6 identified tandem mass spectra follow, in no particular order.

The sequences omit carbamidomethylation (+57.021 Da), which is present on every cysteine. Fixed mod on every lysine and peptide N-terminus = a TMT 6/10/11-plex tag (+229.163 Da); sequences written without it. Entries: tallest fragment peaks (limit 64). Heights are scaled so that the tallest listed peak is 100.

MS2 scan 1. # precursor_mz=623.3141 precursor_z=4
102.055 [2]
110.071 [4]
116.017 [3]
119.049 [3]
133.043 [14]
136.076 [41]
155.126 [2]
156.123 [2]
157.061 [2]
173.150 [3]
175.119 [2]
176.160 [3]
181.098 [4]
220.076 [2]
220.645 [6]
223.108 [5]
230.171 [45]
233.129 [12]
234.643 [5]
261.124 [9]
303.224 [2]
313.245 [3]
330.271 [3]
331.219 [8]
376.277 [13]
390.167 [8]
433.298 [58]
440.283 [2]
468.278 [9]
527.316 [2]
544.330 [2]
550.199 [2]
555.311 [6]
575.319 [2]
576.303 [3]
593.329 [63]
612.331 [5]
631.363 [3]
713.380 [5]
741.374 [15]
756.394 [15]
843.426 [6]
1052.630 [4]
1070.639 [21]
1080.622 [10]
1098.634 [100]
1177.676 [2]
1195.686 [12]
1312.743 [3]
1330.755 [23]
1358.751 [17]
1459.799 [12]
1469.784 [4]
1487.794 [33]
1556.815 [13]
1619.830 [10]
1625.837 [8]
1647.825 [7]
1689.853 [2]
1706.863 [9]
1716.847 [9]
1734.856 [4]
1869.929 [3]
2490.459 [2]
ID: THSGEKPYECSYCGK (confidence 99%)
PTMs: only the fixed ones | Explained intensity: 89% | Bond coverage: 14 of 14 | Residues the ladder does not order: none
Peaks accounted for: imm. E (102.055); imm. H (110.071); imm. C(cam) (133.043); imm. Y (136.076); intact tag (230.171); internal-PY-CO (233.129); b2^2 (234.643); internal-PY (261.124); a1 (303.224); b1 (331.219); y1 (376.277); internal-PYE (390.167); y2 (433.298); a2 (440.283); b2 (468.278); a3 (527.316); internal-GEK (544.330); internal-PYEC (550.199); b3 (555.311); y3-H2O (575.319); y3-NH3 (576.303); y3 (593.329); b4 (612.331); internal-SGEK (631.363); a5 (713.380); b5 (741.374); y4 (756.394); y5 (843.426); a6 (1070.639); b6-H2O (1080.622); b6 (1098.634); b7-H2O (1177.676); b7 (1195.686); a8 (1330.755); b8 (1358.751); a9 (1459.799); b9-H2O (1469.784); b9 (1487.794); a10 (1619.830); b10 (1647.825); a11 (1706.863); b11-H2O (1716.847); b11 (1734.856)

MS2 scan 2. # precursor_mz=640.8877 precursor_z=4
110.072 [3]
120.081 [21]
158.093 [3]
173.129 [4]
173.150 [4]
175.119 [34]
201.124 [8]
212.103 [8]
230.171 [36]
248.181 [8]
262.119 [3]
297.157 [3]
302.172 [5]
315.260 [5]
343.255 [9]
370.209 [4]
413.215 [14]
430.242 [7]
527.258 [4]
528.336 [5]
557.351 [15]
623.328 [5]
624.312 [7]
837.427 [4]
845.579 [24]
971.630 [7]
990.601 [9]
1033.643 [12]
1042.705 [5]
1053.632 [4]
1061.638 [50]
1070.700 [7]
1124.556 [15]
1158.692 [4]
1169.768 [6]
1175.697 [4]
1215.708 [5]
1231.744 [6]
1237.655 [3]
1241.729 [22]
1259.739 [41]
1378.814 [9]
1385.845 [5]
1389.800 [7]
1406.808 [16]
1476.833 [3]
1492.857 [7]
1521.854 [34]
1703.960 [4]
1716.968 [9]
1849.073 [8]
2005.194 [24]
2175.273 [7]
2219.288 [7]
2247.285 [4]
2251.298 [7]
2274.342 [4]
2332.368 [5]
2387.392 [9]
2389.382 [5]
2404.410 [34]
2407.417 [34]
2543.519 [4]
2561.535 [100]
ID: IVDGKVVSETNDTKVLR (confidence 99%)
PTMs: only the fixed ones | Explained intensity: 20% | Bond coverage: 8 of 16 | Residues the ladder does not order: V2-D3, G4-K5, S8-E9, T10-D12, T13-L16
Peaks accounted for: y1-NH3 (158.093); y1 (175.119); intact tag (230.171); a1 (315.260); b1 (343.255); b3 (557.351); y5 (845.579); b5 (971.630); a6 (1042.705); b6 (1070.700); b7 (1169.768); y8 (1175.697); b9 (1385.845)

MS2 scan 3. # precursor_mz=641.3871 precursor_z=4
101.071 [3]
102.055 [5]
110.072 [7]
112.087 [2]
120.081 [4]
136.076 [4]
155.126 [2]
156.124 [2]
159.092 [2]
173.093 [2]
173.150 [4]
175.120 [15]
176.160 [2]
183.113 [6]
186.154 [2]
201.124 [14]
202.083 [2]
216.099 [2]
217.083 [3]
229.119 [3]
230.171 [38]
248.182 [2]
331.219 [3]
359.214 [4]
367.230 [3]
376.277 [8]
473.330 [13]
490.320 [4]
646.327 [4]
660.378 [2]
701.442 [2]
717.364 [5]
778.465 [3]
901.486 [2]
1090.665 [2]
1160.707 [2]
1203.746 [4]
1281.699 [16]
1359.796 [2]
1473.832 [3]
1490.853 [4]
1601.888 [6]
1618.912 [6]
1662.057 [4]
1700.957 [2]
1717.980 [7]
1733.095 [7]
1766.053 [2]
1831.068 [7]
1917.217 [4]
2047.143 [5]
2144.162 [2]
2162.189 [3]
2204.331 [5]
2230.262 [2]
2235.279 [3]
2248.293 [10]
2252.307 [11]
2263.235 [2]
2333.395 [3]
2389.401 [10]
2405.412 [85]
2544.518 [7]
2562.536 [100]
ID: ESAEALATKLNKENK (confidence 90%)
PTMs: only the fixed ones | Explained intensity: 40% | Bond coverage: 9 of 14 | Residues the ladder does not order: S2-E4, T8-K9, N11-E13
Peaks accounted for: imm. E (102.055); intact tag (230.171); a1 (331.219); b1 (359.214); y1 (376.277); y2 (490.320); b4 (646.327); b5 (717.364); b7 (901.486); y5 (1090.665); y6 (1203.746); b9 (1359.796); y8 (1662.057); y9 (1733.095); y11 (1917.217); y14 (2204.331); prec (2562.536)

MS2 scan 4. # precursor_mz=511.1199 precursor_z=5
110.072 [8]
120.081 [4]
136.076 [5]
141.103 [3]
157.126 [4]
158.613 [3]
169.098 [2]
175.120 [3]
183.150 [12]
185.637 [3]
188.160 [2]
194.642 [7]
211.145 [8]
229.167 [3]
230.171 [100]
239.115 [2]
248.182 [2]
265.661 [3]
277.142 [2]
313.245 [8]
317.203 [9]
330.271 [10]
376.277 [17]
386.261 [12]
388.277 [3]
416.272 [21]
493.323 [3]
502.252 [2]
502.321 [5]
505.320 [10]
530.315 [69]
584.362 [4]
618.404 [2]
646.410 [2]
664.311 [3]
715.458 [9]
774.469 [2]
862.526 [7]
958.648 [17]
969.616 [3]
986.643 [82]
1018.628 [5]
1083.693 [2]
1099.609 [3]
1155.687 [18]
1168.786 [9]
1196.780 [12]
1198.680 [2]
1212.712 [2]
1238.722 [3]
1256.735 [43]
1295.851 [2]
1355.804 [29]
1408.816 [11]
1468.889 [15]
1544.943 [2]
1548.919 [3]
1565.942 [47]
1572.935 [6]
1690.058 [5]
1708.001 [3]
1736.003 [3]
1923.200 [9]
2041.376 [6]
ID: SVNVKPLVTHRFPLEK (confidence 99%)
PTMs: only the fixed ones | Explained intensity: 82% | Bond coverage: 15 of 15 | Residues the ladder does not order: none
Peaks accounted for: imm. H (110.072); imm. F (120.081); internal-PL-CO (183.150); internal-PL (211.145); intact tag (230.171); internal-TH (239.115); b1 (317.203); y1 (376.277); a2 (388.277); b2 (416.272); a3 (502.321); y2 (505.320); b3 (530.315); y3 (618.404); y4 (715.458); y11-H2O^2 (774.469); y5 (862.526); a5 (958.648); b5-NH3 (969.616); b5 (986.643); y6 (1018.628); b6 (1083.693); y7 (1155.687); a7 (1168.786); b7 (1196.780); y8-H2O (1238.722); y8 (1256.735); b8 (1295.851); y9 (1355.804); y10 (1468.889); y11-NH3 (1548.919); y11 (1565.942); b11 (1690.058); y12 (1923.200)

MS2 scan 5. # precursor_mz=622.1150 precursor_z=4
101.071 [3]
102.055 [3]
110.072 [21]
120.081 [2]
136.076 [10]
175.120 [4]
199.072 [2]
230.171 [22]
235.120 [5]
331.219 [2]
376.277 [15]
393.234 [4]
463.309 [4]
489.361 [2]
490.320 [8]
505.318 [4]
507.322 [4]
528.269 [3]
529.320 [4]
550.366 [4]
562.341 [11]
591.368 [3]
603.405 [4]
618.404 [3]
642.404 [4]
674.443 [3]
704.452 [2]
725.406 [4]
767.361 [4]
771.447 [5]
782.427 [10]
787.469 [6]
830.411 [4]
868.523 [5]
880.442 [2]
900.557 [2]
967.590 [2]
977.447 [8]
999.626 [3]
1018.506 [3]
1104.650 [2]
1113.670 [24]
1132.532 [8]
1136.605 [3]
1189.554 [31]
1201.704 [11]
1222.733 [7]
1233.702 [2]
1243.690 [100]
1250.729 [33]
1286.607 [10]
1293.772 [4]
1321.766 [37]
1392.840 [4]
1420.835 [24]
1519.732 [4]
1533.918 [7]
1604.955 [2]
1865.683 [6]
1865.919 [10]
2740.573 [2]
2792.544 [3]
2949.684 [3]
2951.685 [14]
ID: TPDKVNHAVLAVGYGEK (confidence 99%)
PTMs: only the fixed ones | Explained intensity: 44% | Bond coverage: 14 of 16 | Residues the ladder does not order: P2-K4
Peaks accounted for: imm. E (102.055); imm. H (110.072); imm. Y (136.076); intact tag (230.171); b1 (331.219); y1 (376.277); y2 (505.318); y3 (562.341); y4 (725.406); y5 (782.427); b4 (900.557); b5 (999.626); b6 (1113.670); a7 (1222.733); b7-NH3 (1233.702); b7 (1250.729); a8 (1293.772); b8 (1321.766); a9 (1392.840); b9 (1420.835); b10 (1533.918); b11 (1604.955)

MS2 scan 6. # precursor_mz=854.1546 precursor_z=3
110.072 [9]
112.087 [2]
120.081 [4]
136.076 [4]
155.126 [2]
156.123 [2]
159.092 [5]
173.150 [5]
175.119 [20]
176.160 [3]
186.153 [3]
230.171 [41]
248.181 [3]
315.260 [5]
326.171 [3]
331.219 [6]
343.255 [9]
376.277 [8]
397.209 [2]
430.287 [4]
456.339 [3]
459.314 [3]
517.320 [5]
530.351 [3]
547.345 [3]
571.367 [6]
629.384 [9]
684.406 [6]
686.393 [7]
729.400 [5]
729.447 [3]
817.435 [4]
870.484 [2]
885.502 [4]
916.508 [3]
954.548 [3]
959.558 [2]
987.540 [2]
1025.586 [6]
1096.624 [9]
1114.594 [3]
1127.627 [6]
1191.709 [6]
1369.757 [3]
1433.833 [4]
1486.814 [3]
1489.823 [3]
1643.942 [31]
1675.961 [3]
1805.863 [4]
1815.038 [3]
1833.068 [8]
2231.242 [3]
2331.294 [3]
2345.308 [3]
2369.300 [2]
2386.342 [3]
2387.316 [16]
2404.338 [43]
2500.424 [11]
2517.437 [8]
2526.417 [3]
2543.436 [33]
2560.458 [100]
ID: TVSPDRLELEAAQKFLER (confidence 90%)
PTMs: only the fixed ones | Explained intensity: 41% | Bond coverage: 8 of 17 | Residues the ladder does not order: P4-D5, L7-E8, L9-E10, A11-E17
Peaks accounted for: imm. R-NH3 (112.087); imm. F (120.081); y1 (175.119); intact tag (230.171); b1 (331.219); b2 (430.287); b3 (517.320); b5 (729.400); b6 (885.502); b8 (1127.627); y8 (1191.709); b10 (1369.757); y10 (1433.833); y12 (1675.961); y13-NH3 (1815.038); b17-NH3 (2369.300); b17 (2386.342); prec (2560.458)

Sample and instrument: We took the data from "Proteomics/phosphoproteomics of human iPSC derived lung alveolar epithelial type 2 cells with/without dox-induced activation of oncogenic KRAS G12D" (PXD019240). The sample under study is from Homo sapiens. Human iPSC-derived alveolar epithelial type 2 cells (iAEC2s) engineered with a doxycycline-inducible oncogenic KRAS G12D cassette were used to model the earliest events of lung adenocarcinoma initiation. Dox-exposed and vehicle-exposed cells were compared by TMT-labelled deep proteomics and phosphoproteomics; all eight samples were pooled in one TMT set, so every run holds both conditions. Digestion was done with trypsin. The measurements were made on Q Exactive HF-X. Where isotope peaks gave a fragment's charge, it was converted to its singly charged m/z.